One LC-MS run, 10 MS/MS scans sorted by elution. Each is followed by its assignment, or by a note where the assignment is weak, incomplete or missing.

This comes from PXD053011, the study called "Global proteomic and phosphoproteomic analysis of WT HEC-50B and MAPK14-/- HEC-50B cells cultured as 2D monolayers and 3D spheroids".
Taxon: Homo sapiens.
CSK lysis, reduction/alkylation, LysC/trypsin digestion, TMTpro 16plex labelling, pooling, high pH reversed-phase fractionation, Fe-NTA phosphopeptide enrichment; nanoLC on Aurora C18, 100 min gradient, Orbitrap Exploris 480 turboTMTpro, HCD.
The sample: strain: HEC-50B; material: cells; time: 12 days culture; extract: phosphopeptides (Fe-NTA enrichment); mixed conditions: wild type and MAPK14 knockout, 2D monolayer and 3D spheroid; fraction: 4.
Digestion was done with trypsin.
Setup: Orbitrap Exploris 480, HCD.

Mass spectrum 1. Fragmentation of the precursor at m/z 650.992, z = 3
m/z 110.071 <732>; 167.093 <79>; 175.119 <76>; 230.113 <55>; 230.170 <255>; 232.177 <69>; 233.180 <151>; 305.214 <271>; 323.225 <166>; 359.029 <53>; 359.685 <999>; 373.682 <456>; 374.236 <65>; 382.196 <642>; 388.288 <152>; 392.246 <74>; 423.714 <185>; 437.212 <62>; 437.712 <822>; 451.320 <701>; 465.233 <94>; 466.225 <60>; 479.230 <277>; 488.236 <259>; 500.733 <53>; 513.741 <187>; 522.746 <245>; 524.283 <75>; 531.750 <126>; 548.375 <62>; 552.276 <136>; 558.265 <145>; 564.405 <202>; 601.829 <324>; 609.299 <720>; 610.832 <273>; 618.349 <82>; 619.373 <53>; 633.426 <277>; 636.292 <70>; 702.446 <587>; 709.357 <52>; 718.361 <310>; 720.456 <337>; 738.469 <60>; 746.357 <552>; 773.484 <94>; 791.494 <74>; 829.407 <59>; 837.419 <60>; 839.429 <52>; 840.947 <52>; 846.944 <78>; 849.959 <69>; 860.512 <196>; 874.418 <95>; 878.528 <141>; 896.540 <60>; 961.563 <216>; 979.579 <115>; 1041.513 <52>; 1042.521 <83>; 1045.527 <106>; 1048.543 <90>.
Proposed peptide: [TMTpro]-SC[Carbamidomethyl]GHQTSASS[Phospho]LK[TMTpro]
Certainty: 50%
Next best: [TMTpro]-SC[Carbamidomethyl]GHQT[Phospho]SASSLK[TMTpro] [25%]; [TMTpro]-SC[Carbamidomethyl]GHQTS[Phospho]ASSLK[TMTpro] [20%]
Annotation under the best match: Imm-H 110.07; int QT 230.11; intact tag 305.21; b4++ 373.68; b1 392.25; b5++ 437.71; y1 451.32; b6-H2O++ 479.23; b6++ 488.24; b7-H2O++ 522.75; a2 524.28; b7++ 531.75; b2 552.28; b8-H2O++ 558.27; y2 564.41; b3 609.30; y3-H3PO4 633.43; a4 718.36; y4-H3PO4 720.46; b4 746.36; y5-H3PO4 791.49; b5 874.42; y6-H3PO4 878.53; y7-H3PO4 979.58

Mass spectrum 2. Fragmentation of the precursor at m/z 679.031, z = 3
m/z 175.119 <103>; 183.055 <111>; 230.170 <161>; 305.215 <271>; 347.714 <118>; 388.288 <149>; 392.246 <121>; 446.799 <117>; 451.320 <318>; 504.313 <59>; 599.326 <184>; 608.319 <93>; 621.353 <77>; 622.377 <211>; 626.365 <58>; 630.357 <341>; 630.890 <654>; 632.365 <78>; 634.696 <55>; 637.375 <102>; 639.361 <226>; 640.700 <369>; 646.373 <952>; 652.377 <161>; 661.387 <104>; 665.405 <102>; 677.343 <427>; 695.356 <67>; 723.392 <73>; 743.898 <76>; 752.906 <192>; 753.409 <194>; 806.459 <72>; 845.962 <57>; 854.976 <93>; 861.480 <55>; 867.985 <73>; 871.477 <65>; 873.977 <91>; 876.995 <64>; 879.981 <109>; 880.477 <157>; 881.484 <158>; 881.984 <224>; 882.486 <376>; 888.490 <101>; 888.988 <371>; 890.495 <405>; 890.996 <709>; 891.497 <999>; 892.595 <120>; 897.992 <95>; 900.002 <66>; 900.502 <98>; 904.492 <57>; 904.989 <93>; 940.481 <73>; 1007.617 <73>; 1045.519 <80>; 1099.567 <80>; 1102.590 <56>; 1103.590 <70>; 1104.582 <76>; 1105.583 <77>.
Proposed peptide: [TMTpro]-SSES[Phospho]PRDSVVRK[TMTpro]
Certainty: 98%
Annotation: intact tag 305.22; b1 392.25; y5++ 446.80; y1 451.32; y6++ 504.31; b3 608.32; y8-NH3++ 622.38; y8++ 630.89; precursor-H3PO4+++ 646.37; y9-H3PO4++ 665.41; b4-H3PO4 677.34; b11-H3PO4++ 743.90; y5 892.60; y6 1007.62; b7-H3PO4 1045.52

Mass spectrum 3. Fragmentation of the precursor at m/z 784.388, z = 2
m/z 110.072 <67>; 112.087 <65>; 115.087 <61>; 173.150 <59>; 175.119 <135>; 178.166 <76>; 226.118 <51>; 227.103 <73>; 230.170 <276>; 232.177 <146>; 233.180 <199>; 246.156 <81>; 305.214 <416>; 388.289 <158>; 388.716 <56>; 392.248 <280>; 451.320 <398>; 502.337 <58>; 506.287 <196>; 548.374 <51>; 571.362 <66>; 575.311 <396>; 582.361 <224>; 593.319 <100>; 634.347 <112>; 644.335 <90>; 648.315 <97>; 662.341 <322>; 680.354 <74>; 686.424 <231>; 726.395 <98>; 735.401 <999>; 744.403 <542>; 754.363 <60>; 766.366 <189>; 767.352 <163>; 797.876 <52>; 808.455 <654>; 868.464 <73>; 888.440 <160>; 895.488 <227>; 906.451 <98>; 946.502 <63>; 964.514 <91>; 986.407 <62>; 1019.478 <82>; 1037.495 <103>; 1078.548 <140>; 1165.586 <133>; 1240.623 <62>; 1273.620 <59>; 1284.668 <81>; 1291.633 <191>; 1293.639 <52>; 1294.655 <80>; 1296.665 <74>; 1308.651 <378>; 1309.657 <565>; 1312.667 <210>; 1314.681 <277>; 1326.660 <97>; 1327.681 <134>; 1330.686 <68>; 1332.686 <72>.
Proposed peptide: [TMTpro]-SNSS[Phospho]PEMK[TMTpro]
Certainty: 50%
Next best: [TMTpro]-SNS[Phospho]SPEMK[TMTpro] [50%]
Annotation under the best match: intact tag 305.21; b1 392.25; y1 451.32; b2 506.29; b3-H2O 575.31; y2 582.36; b3 593.32; b4-H3PO4 662.34; precursor-H3PO4++ 735.40; y4 808.46; b6-H3PO4 888.44; y6-H3PO4 964.51; b6 986.41; b7-H3PO4 1019.48; y7-H3PO4 1078.55

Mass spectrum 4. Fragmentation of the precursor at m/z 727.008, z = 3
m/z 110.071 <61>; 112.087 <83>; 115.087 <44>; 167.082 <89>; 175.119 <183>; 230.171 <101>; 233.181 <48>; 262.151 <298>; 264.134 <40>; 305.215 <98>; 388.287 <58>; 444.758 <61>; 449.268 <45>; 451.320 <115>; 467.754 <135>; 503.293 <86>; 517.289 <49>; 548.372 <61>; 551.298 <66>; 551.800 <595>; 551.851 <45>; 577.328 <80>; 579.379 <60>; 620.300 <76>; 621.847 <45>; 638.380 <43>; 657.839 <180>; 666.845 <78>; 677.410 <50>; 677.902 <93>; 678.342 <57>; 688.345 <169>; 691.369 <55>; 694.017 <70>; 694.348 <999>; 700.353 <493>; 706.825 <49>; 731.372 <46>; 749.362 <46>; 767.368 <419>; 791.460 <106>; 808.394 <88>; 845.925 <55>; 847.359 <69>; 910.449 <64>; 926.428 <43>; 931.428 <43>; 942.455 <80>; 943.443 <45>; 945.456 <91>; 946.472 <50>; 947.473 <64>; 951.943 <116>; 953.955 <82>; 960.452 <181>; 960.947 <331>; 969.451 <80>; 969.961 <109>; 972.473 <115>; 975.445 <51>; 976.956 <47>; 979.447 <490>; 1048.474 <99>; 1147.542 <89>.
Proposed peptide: [TMTpro]-GSQNSRVS[Phospho]PDFTQESR
Certainty: 99%
Annotation: Imm-R-NH3 112.09; y1 175.12; y2 262.15; intact tag 305.22; b2 449.27; b6++ 467.75; b7++ 517.29; b8-H3PO4++ 551.80; b3 577.33; y5 620.30; b10-H3PO4++ 657.84; b4 691.37; precursor-H3PO4+++ 694.35; b10++ 706.83; b11-H3PO4++ 731.37; y6-H2O 749.36; y6 767.37; b13-H3PO4++ 845.93; b14-H3PO4++ 910.45; y8 979.45; y9-H3PO4 1048.47; y10-H3PO4 1147.54

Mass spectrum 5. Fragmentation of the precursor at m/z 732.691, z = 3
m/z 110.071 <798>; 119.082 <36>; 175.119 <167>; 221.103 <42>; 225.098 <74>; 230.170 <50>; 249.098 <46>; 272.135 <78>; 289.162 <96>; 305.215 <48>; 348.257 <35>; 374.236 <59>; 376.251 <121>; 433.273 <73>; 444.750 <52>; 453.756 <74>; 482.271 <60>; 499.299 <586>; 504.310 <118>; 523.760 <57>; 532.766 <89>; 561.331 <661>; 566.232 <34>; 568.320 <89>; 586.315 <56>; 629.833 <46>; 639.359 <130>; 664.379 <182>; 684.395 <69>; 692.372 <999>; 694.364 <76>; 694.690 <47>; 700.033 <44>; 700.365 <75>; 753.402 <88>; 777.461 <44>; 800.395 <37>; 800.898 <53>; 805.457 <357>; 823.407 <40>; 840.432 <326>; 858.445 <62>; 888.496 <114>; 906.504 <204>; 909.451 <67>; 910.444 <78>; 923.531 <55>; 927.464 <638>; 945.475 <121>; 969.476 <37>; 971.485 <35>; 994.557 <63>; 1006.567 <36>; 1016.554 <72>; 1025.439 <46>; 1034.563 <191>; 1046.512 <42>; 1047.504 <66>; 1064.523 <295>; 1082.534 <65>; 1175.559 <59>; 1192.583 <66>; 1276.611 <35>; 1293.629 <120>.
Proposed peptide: [TMTpro]-AGAGMITQHSSNAS[Phospho]PINR
Certainty: 99%
Annotation: Imm-H 110.07; y1 175.12; int HS 225.10; y2-NH3 272.14; y2 289.16; intact tag 305.22; a1 348.26; b1 376.25; b2 433.27; y4-NH3 482.27; y4 499.30; b3 504.31; y10-H3PO4++ 532.77; b4 561.33; y5-H3PO4 568.32; b9++ 586.32; b10++ 629.83; y6-H3PO4 639.36; a5 664.38; b5 692.37; precursor-H3PO4+++ 700.03; precursor-H3PO4+++ 13C 700.37; y7-H3PO4 753.40; a6 777.46; b14-H3PO4++ 800.40; b14-H3PO4++ 13C 800.90; b6 805.46; y8-H3PO4 840.43; b7-H2O 888.50; b7 906.50; y9-H3PO4 927.46; a8 1006.57; b8-H2O 1016.55; y9 1025.44; b8 1034.56; y10-H3PO4 1064.52; y11-H3PO4 1192.58; y12-H3PO4 1293.63

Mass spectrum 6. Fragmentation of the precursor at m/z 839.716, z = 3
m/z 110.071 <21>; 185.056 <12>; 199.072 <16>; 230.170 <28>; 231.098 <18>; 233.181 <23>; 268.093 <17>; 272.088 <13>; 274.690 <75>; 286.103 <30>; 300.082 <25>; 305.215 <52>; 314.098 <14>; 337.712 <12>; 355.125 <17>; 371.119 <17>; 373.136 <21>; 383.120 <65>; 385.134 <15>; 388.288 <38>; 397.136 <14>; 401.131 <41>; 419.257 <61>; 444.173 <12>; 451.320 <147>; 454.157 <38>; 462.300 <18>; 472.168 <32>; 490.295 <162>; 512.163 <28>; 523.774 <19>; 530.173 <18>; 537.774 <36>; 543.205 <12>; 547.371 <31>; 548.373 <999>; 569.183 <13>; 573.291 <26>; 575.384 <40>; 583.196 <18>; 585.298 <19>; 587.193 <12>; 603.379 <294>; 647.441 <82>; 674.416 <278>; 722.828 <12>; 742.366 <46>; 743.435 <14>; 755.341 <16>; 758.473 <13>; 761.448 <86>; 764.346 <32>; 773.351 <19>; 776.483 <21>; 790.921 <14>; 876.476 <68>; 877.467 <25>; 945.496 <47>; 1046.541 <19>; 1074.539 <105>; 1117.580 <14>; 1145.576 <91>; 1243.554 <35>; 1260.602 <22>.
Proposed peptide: [TMTpro]-NAIASDS[Phospho]EADS[Phospho]DTEVPK[TMTpro]
Certainty: 70%
Next best: [TMTpro]-NAIASDS[Phospho]EADSDT[Phospho]EVPK[TMTpro] [30%]
Annotation under the best match: int TE 231.10; y2++ 274.69; intact tag 305.22; b1 419.26; y1 451.32; a2 462.30; b2 490.30; y2 548.37; a3 575.38; b3 603.38; y3 647.44; b4 674.42; b5-H2O 743.44; y4-H2O 758.47; b5 761.45; y4 776.48; b6 876.48; b7-H3PO4 945.50; b8-H3PO4 1074.54; b9-H3PO4 1145.58; b9 1243.55; b10-H3PO4 1260.60

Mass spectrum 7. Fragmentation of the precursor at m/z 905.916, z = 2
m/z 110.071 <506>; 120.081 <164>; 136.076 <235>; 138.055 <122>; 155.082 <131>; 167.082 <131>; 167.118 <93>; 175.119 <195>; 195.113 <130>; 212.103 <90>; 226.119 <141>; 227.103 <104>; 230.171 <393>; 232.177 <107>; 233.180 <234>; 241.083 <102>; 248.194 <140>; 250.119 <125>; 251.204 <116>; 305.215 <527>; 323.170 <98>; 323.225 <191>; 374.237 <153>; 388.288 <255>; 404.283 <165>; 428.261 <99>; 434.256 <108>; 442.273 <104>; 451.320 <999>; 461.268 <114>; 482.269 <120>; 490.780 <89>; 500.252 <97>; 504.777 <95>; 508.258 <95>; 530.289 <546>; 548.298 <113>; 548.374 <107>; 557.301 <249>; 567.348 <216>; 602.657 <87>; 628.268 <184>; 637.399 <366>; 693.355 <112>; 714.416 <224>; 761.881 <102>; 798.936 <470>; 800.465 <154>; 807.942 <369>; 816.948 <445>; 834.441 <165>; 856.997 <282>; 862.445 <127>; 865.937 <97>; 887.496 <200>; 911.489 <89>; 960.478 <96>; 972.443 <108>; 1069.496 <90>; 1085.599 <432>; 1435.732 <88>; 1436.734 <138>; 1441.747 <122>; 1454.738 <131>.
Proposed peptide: [TMTpro]-S[Phospho]SS[Phospho]PTSYWK[TMTpro]
Certainty: 85%
Next best: [TMTpro]-SS[Phospho]S[Phospho]PTSYWK[TMTpro] [15%]
Annotation under the best match: Imm-Y 136.08; intact tag 305.22; y1 451.32; b2-H3PO4 461.27; b3-H3PO4 628.27; y2 637.40; y3 800.47; y4 887.50; y6 1085.60

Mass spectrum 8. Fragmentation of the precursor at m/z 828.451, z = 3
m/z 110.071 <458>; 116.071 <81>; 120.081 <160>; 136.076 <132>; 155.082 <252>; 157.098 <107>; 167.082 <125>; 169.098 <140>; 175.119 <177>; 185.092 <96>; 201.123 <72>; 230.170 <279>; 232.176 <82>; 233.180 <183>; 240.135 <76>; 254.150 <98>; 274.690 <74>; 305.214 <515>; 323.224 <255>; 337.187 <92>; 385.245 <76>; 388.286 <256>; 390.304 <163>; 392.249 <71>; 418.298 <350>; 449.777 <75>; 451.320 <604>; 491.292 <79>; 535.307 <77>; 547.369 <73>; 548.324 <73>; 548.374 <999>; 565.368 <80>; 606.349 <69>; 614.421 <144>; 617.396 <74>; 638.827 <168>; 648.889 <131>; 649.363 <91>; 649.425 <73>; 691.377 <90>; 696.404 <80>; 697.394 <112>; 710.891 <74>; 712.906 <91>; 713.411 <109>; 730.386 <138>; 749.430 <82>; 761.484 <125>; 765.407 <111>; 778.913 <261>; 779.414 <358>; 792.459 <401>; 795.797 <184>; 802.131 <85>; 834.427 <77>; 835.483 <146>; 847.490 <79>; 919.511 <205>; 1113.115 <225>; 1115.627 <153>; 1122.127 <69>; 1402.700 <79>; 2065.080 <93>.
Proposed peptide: [TMTpro]-IPVFHNGST[Phospho]PTLGETPK[TMTpro]
Certainty: 55%
Next best: [TMTpro]-IPVFHNGS[Phospho]TPTLGETPK[TMTpro] [25%]; [TMTpro]-IPVFHNGSTPT[Phospho]LGETPK[TMTpro] [15%]
Annotation under the best match: Imm-H 110.07; Imm-F 120.08; y2++ 274.69; intact tag 305.21; a1 390.30; b1 418.30; b5++ 449.78; y1 451.32; b7++ 535.31; y2 548.37; b3 614.42; y3 649.43; b4 761.48; y5 835.48

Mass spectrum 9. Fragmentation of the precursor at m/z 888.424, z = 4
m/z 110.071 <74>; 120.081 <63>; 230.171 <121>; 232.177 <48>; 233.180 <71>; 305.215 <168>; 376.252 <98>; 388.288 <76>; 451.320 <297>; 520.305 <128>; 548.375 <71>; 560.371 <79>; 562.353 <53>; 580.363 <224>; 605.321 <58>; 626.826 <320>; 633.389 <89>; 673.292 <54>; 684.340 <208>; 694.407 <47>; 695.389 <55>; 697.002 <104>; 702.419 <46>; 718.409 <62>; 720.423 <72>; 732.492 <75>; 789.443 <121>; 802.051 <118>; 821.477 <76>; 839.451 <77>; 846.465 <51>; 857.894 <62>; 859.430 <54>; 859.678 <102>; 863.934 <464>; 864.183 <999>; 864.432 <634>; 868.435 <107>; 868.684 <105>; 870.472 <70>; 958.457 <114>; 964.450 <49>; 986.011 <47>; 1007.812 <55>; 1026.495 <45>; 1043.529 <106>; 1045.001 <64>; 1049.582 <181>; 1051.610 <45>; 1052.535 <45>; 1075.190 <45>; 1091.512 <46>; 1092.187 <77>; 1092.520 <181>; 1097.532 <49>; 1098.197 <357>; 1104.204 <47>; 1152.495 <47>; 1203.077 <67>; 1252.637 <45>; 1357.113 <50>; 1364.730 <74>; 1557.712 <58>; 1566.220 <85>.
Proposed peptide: [TMTpro]-AGSISTLDSLDFARYS[Phospho]DDGNRETDEK[TMTpro]
Certainty: 98%
Annotation: Imm-F 120.08; intact tag 305.22; b1 376.25; y1 451.32; b3 520.31; y2-H2O 562.35; y2 580.36; y8++ 626.83; b4 633.39; y9++ 684.34; y3 695.39; b5 720.42; b6 821.48; y12-H3PO4++ 857.89; precursor-H3PO4++++ 863.93; precursor-H3PO4++++ 13C 864.18; precursor-H3PO4++++ 13C2 864.43; b16-H3PO4++ 986.01; b16-NH3++ 1026.50; b17-H3PO4++ 1043.53; y15-H3PO4++ 1045.00; b8 1049.58; b17++ 1092.52; y8 1252.64; y20-NH3++ 1357.11; b11 1364.73

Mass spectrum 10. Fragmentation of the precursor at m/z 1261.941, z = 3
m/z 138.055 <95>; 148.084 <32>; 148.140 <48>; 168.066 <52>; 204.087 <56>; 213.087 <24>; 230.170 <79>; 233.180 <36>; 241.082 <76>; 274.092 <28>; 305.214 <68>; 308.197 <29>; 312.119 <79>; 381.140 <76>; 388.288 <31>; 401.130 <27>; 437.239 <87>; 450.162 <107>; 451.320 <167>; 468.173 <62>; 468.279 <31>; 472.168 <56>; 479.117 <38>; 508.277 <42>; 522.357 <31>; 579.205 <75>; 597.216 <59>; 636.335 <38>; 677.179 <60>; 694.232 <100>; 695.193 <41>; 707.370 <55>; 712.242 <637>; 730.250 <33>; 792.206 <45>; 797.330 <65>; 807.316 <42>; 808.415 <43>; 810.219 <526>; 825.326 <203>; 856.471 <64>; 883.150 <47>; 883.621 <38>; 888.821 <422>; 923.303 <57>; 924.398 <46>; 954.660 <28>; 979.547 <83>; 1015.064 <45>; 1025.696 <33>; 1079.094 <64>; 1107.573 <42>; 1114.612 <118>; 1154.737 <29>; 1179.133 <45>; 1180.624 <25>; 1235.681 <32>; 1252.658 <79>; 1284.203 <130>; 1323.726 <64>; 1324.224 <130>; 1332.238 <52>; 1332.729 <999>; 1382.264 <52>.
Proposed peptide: [Acetyl]-S[Phospho]EAS[Phospho]SEDLVPPLEAGAAPYREEEEAAK[TMTpro]K[TMTpro]
Certainty: 65%
Next best: [Acetyl]-S[Phospho]EASS[Phospho]EDLVPPLEAGAAPYREEEEAAK[TMTpro]K[TMTpro] [30%]
Annotation under the best match: b2-H3PO4 241.08; intact tag 305.21; int PPL 308.20; b3-H3PO4 312.12; int PPLE 437.24; y1 451.32; b4-H3PO4 479.12; int PPLEA 508.28; b6-H3PO4 695.19; b7-H3PO4 810.22; y2 883.62; b8-H3PO4 923.30; y3 954.66; y11++ 979.55; y12++ 1015.06; y4 1025.70; y14++ 1079.09; y15++ 1114.61; y5 1154.74; y16++ 1179.13; y17++ 1235.68; y18++ 1284.20; y19-H2O++ 1323.73; y19-NH3++ 1324.22; y19++ 1332.73; y20++ 1382.26